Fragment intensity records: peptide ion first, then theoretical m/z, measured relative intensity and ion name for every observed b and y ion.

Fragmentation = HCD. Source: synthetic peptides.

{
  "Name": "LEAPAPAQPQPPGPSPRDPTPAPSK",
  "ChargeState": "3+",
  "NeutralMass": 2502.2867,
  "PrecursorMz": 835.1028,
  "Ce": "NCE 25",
  "peaks": [[243.1339, 50, "b(2)"], [314.1711, 31, "b(3)"], [331.1976, 12, "y(3)"], [411.2238, 7, "b(4)"], [482.2609, 24, "b(5)"], [499.2875, 6, "y(5)"], [650.3508, 4, "b(7)"], [697.3879, 23, "y(7)"], [702.3675, 4, "y(14)^2+"], [750.8939, 51, "y(15)^2+"], [778.4094, 12, "b(8)"], [846.4468, 3, "b(17)^2+"], [863.4496, 94, "y(17)^2+"], [927.4789, 8, "y(18)^2+"], [962.9974, 8, "y(19)^2+"], [1003.0105, 5, "b(20)^2+"], [1003.5208, 8, "b(10)"], [1011.5238, 100, "y(20)^2+"], [1047.0424, 14, "y(21)^2+"], [1087.0554, 2, "b(22)^2+"], [1095.5687, 54, "y(22)^2+"], [1131.0873, 14, "y(23)^2+"], [1500.7805, 6, "y(15)"], [1725.8918, 2, "y(17)"]]
}

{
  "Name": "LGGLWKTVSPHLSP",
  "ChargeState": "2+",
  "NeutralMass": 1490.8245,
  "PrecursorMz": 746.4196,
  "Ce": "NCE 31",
  "peaks": [[116.0706, 10, "y(1)"], [171.1128, 3, "b(2)"], [203.1026, 9, "y(2)"], [228.1343, 13, "b(3)"], [341.2183, 9, "b(4)"], [520.3004, 5, "b(10)^2+"], [527.2977, 10, "b(5)"], [550.2984, 6, "y(5)"], [588.8298, 100, "b(11)^2+"], [645.3719, 24, "b(12)^2+"], [688.8879, 61, "b(13)^2+"], [837.4465, 8, "y(8)"], [855.5087, 7, "b(8)"], [942.5407, 20, "b(9)"], [965.5414, 6, "y(9)"], [1039.5935, 9, "b(10)"], [1151.6207, 5, "y(10)"], [1176.6523, 9, "b(11)"], [1289.7365, 4, "b(12)"]]
}

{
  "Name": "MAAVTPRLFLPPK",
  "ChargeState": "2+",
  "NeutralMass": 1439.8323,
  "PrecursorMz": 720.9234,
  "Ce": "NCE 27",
  "peaks": [[147.1128, 11, "y(1)"], [203.0849, 10, "b(2)"], [244.1656, 15, "y(2)"], [274.1220, 17, "b(3)"], [341.2183, 90, "y(3)"], [454.3024, 8, "y(4)"], [599.3443, 11, "b(11)^2+"], [619.8846, 10, "y(11)^2+"], [967.6088, 13, "y(8)"], [987.5444, 10, "b(9)"], [1068.6564, 17, "y(9)"], [1100.6285, 100, "b(10)"]]
}

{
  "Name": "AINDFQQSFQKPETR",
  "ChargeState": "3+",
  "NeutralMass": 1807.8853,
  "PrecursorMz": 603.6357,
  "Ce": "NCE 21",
  "peaks": [[175.1190, 1, "y(1)"], [185.1284, 20, "b(2)"], [276.1666, 1, "y(2)"], [299.1714, 4, "b(3)"], [315.6821, 1, "y(5)^2+"], [379.7114, 1, "y(6)^2+"], [414.1983, 3, "b(4)"], [453.2456, 1, "y(7)^2+"], [496.7616, 3, "y(8)^2+"], [502.2620, 3, "y(4)"], [560.7909, 5, "y(9)^2+"], [624.8202, 10, "y(10)^2+"], [630.3569, 1, "y(5)"], [689.3253, 1, "b(6)"], [698.3544, 14, "y(11)^2+"], [755.8679, 17, "y(12)^2+"], [758.4155, 1, "y(6)"], [767.3702, 1, "b(13)^2+"], [812.8893, 100, "y(13)^2+"], [817.3839, 1, "b(7)"], [869.4314, 1, "y(14)^2+"], [992.5160, 1, "y(8)"], [1179.5430, 1, "b(10)"]]
}

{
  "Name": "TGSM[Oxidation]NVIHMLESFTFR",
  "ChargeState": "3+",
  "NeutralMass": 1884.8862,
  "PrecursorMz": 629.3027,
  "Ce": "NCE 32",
  "peaks": [[159.0764, 50, "b(2)"], [175.1190, 72, "y(1)"], [246.1084, 18, "b(3)"], [322.1874, 11, "y(2)"], [423.2350, 15, "y(3)"], [428.7027, 30, "b(8)^2+"], [570.3035, 23, "y(4)"], [584.2844, 40, "y(9)^2+"], [606.2552, 15, "b(6)"], [640.8264, 30, "y(10)^2+"], [657.3355, 70, "y(5)"], [690.3607, 26, "y(11)^2+"], [719.3392, 11, "b(7)"], [747.3821, 32, "y(12)^2+"], [786.3781, 77, "y(6)"], [820.8998, 27, "y(13)^2+"], [864.4158, 20, "y(14)^2+"], [892.9266, 28, "y(15)^2+"], [899.4622, 100, "y(7)"], [1030.5027, 73, "y(8)"], [1167.5615, 51, "y(9)"], [1280.6456, 14, "y(10)"]]
}

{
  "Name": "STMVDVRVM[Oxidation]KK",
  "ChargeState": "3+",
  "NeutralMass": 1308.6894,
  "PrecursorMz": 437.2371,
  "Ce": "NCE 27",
  "peaks": [[147.1128, 7, "y(1)"], [189.0870, 15, "b(2)"], [275.2078, 2, "y(2)"], [320.1275, 1, "b(3)"], [339.2100, 1, "y(5)^2+"], [388.7442, 36, "y(6)^2+"], [422.2432, 1, "y(3)"], [446.2577, 10, "y(7)^2+"], [495.7919, 35, "y(8)^2+"], [521.3116, 1, "y(4)"], [561.3121, 100, "y(9)^2+"], [582.2992, 1, "b(10)^2+"], [611.8359, 15, "y(10)^2+"], [677.4127, 1, "y(5)"], [776.4811, 2, "y(6)"], [891.5081, 4, "y(7)"], [990.5765, 1, "y(8)"]]
}

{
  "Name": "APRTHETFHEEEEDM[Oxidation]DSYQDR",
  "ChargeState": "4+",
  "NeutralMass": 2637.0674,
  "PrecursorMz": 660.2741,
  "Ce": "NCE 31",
  "peaks": [[175.1190, 23, "y(1)"], [282.1561, 5, "b(5)^2+"], [290.1459, 20, "y(2)"], [291.1375, 6, "y(4)^2+"], [325.1983, 1, "b(3)"], [334.6536, 2, "y(5)^2+"], [346.6774, 9, "b(6)^2+"], [392.1670, 1, "y(6)^2+"], [397.2012, 6, "b(7)^2+"], [402.8599, 1, "b(10)^3+"], [418.2045, 60, "y(3)"], [426.2459, 1, "b(4)"], [445.8741, 7, "b(11)^3+"], [465.6847, 5, "y(7)^2+"], [470.7354, 3, "b(8)^2+"], [488.8883, 7, "b(12)^3+"], [531.9025, 7, "b(13)^3+"], [539.2649, 14, "b(9)^2+"], [563.3049, 9, "b(5)"], [570.2448, 47, "b(14)^3+"], [581.2678, 91, "y(4)"], [603.7861, 23, "b(10)^2+"], [619.2566, 10, "b(15)^3+"], [657.5989, 5, "b(16)^3+"], [668.2998, 100, "y(5)"], [668.3074, 100, "b(11)^2+"], [686.6096, 3, "b(17)^3+"], [692.3475, 7, "b(6)"], [732.8287, 35, "b(12)^2+"], [783.3268, 75, "y(6)"], [793.3951, 4, "b(7)"], [797.3500, 37, "b(13)^2+"], [854.8635, 92, "b(14)^2+"], [856.3507, 13, "y(20)^3+"], [928.3812, 8, "b(15)^2+"], [930.3622, 4, "y(7)"], [940.4636, 13, "b(8)"], [985.8947, 11, "b(16)^2+"], [1029.4108, 3, "b(17)^2+"], [1077.5225, 5, "b(9)"], [1206.5651, 1, "b(10)"]]
}

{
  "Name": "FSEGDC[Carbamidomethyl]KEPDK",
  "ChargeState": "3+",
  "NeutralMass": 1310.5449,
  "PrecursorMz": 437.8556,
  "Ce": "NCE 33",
  "peaks": [[147.1128, 98, "y(1)"], [262.1397, 34, "y(2)"], [359.1925, 58, "y(3)"], [388.6840, 49, "y(6)^2+"], [474.7082, 56, "y(8)^2+"], [582.7455, 100, "y(10)^2+"], [776.3607, 25, "y(6)"], [948.4091, 34, "y(8)"]]
}

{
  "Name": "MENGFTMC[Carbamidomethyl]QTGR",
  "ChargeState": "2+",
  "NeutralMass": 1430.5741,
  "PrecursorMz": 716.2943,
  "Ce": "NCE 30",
  "peaks": [[175.1190, 14, "y(1)"], [261.0904, 25, "b(2)"], [333.1881, 8, "y(3)"], [375.1333, 6, "b(3)"], [461.2467, 7, "y(4)"], [621.2773, 35, "y(5)"], [752.3178, 43, "y(6)"], [853.3655, 100, "y(7)"], [1000.4339, 32, "y(8)"], [1057.4553, 42, "y(9)"], [1171.4983, 54, "y(10)"]]
}

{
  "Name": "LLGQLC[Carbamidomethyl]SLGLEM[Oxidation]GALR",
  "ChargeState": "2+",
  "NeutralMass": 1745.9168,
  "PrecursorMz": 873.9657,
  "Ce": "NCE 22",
  "peaks": [[175.1190, 14, "y(1)"], [227.1754, 18, "b(2)"], [284.1969, 3, "b(3)"], [288.2030, 10, "y(2)"], [359.2401, 3, "y(3)"], [412.2554, 35, "b(4)"], [416.2616, 13, "y(4)"], [525.3395, 29, "b(5)"], [563.2970, 15, "y(5)"], [668.3416, 11, "y(12)^2+"], [685.3702, 16, "b(6)"], [692.3396, 31, "y(6)"], [732.3709, 11, "y(13)^2+"], [760.8816, 62, "y(14)^2+"], [772.4022, 13, "b(7)"], [805.4236, 15, "y(7)"], [817.4236, 14, "y(15)^2+"], [862.4451, 100, "y(8)"], [885.4863, 25, "b(8)"], [942.5077, 8, "b(9)"], [975.5292, 20, "y(9)"], [1055.5918, 10, "b(10)"], [1062.5612, 34, "y(10)"], [1184.6344, 5, "b(11)"], [1222.5918, 60, "y(11)"], [1331.6698, 3, "b(12)"], [1335.6759, 30, "y(12)"], [1520.7560, 9, "y(14)"], [1572.8124, 3, "b(15)"]]
}

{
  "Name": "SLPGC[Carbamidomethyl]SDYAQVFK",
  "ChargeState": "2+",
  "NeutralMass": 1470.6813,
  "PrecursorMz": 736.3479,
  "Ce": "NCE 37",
  "peaks": [[147.1128, 54, "y(1)"], [201.1234, 18, "b(2)"], [294.1812, 100, "y(2)"], [393.2496, 38, "y(3)"], [521.3082, 25, "y(4)"], [559.2527, 3, "y(9)^2+"], [592.3453, 39, "y(5)"], [636.2899, 36, "y(11)^2+"], [755.4086, 38, "y(6)"], [870.4356, 21, "y(7)"], [957.4677, 36, "y(8)"], [1117.4983, 20, "y(9)"], [1174.5198, 58, "y(10)"], [1271.5725, 13, "y(11)"]]
}